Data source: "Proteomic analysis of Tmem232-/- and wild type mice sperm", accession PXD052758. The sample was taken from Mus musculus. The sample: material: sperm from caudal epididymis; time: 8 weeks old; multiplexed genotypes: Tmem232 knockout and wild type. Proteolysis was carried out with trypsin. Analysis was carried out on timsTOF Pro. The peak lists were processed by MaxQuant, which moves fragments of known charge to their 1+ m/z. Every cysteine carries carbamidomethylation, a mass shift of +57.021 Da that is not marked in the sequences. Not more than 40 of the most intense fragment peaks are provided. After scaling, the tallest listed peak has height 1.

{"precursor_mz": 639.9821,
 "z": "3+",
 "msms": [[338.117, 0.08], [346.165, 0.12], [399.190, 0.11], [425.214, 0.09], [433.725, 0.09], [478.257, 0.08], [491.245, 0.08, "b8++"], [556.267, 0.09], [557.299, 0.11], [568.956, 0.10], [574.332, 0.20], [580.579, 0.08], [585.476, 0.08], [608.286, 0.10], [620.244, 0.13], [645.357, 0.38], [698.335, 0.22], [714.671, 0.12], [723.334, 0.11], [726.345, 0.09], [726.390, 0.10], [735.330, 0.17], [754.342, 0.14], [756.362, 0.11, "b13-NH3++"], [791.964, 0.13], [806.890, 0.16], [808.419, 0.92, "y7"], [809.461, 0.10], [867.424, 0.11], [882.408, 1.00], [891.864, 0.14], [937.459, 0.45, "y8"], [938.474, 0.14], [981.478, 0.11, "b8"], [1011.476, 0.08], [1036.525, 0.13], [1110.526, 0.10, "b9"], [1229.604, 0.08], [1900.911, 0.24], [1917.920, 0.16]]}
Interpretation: TVRYFNAEEGTFLSQR
Assignment confidence: 60%
Observed mass: 1916.924 Da